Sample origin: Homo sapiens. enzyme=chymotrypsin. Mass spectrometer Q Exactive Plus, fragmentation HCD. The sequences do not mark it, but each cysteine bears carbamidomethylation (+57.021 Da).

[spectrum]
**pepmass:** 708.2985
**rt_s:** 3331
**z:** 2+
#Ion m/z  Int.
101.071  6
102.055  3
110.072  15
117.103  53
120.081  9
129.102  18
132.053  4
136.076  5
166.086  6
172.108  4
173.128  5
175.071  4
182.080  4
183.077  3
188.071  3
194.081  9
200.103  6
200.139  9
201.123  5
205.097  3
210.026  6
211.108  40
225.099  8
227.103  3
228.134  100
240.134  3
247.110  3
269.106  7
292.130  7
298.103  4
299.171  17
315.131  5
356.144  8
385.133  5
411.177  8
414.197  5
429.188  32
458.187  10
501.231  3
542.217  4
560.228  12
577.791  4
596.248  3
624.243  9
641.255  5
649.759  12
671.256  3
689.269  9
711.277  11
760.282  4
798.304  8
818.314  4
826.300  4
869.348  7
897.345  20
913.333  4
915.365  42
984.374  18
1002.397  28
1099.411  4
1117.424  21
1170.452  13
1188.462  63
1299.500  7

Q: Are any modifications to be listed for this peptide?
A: No reportable modification.

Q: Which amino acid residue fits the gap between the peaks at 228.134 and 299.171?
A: Observed difference: 71.037. Matching residue: alanine (A). Residue mass: 71.037.

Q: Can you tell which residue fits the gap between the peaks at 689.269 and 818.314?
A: The separation is 129.045, consistent with glutamate (E) at residue mass 129.043.

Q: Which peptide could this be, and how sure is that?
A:
- VQADSPEEMHSW (confidence 99%)

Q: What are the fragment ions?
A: 205.10 is y(1) | 292.13 is y(2) | 429.19 is y(3) | 560.23 is y(4) | 689.27 is y(5) | 818.31 is y(6) | 915.37 is y(7) | 458.19 is y(7)^2 | 1002.40 is y(8) | 1117.42 is y(9) | 1188.46 is y(10) | 228.13 is b(2) | 299.17 is b(3) | 414.20 is b(4) | 501.23 is b(5) | 411.18 is y(3)-18 | 542.22 is y(4)-18 | 671.26 is y(5)-18 | 1099.41 is y(9)-18 | 1170.45 is y(10)-18 | 1299.50 is y(11)-17 | 649.76 is y(11)-18^2 | 211.11 is b(2)-17 | 200.14 is a(2) | 172.11 is int QA-28 | 200.10 is int QA | 225.10 is int HS | 227.10 is int PE | 269.11 is int MH | 315.13 is int QAD | 356.14 is int PEE | 624.24 is int PEEMH | 711.28 is int PEEMHS | 101.07 is Q immonium | 102.06 is E immonium | 110.07 is H immonium

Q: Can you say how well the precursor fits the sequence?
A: Calculated m/z: 708.2984; error: +0.1 ppm.